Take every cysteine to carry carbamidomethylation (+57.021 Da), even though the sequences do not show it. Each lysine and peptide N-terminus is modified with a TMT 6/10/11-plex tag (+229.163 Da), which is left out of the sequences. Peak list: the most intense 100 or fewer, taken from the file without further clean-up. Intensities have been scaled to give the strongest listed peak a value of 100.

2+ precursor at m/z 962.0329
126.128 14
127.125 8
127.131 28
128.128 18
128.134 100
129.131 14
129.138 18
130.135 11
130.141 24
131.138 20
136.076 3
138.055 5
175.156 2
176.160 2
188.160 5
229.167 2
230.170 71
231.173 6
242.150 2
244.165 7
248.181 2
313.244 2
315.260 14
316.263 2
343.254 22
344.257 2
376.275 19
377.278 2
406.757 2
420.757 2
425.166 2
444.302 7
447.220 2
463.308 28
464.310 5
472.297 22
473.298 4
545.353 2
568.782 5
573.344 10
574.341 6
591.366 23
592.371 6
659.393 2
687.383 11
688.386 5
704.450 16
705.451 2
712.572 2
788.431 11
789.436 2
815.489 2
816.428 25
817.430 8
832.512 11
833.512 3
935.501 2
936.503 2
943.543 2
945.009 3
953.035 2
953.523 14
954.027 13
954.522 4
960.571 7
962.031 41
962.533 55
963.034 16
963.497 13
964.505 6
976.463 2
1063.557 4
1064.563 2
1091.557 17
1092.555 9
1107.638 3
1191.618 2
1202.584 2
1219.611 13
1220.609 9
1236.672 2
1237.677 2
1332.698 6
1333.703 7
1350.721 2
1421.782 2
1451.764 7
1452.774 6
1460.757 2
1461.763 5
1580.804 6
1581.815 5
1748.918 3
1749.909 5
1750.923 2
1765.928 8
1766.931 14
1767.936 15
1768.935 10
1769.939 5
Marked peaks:
* 376.28 = y1
* 463.31 = y2
* 591.37 = y3
* 704.45 = y4
* 832.51 = y5
* 1107.64 = y7
* 1236.67 = y8
* 1350.72 = y9
* 1451.76 = y10
* 1580.80 = y11
* 343.25 = b1
* 472.30 = b2
* 573.34 = b3
* 687.38 = b4
* 816.43 = b5
* 1091.56 = b7
* 1219.61 = b8
* 1332.70 = b9
* 1460.76 = b10
* 815.49 = y5-NH3
* 943.54 = y6-NH3
* 1333.70 = y9-NH3
* 1202.58 = b8-NH3
* 315.26 = a1
* 444.30 = a2
* 545.35 = a3
* 659.39 = a4
* 788.43 = a5
* 1063.56 = a7
* 1191.62 = a8
* 953.04 = p-H2O^2+
* 953.52 = p-NH3^2+
* 962.03 = p^2+
* 242.15 = int QL
* 230.17 = whole tag
* 126.13 = reporter ion
* 127.13 = reporter ion
* 127.13 = reporter ion
* 128.13 = reporter ion
* 128.13 = reporter ion
* 129.13 = reporter ion
* 129.14 = reporter ion
* 130.14 = reporter ion
* 130.14 = reporter ion
* 131.14 = reporter ion
* 231.17 = whole tag isotope
* 316.26 = a1 isotope
* 344.26 = b1 isotope
* 377.28 = y1 isotope
* 464.31 = y2 isotope
* 473.30 = b2 isotope
* 592.37 = y3 isotope
* 688.39 = b4 isotope
* 705.45 = y4 isotope
* 789.44 = a5 isotope
* 817.43 = b5 isotope
* 833.51 = y5 isotope
* 954.03 = p-NH3^2+ isotope
* 954.52 = p-NH3^2+ 2nd isotope
* 962.53 = p^2+ isotope
* 963.03 = p^2+ 2nd isotope
* 1064.56 = a7 isotope
* 1092.56 = b7 isotope
* 1220.61 = b8 isotope
* 1237.68 = y8 isotope
* 1452.77 = y10 isotope
* 1581.82 = y11 isotope
Assignment: LETNEFQQLQSK (99%)
Modified residues: only the fixed ones
Elemental formula: C79[13C]8H141N19[15N]2O27
Theoretical neutral mass: 1922.0515 Da
Precursor mass error: -0.1 ppm
Bond coverage: 10 of 11
Protein match: Inhibitor of nuclear factor kappa-B kinase-interacting protein (IKBIP, Q70UQ0)
Residues: 81-92
Organism: Homo sapiens
Neutral mass: 1922.051 Da
Residues the ladder does not order: F6-Q7

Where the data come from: The sample originates from Homo sapiens. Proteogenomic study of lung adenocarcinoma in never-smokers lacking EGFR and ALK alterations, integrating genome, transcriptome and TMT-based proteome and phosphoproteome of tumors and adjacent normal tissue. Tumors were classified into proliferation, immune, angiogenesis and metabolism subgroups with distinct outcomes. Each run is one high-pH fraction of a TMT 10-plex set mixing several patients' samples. Recorded for this sample: material: lung tissue; clinical group: never-smoker lung adenocarcinoma without EGFR or ALK alteration; extract: tryptic peptides, high-pH reversed-phase fraction, global proteome; fraction: 15. Digestion was done with trypsin. Acquired on Q Exactive with HCD.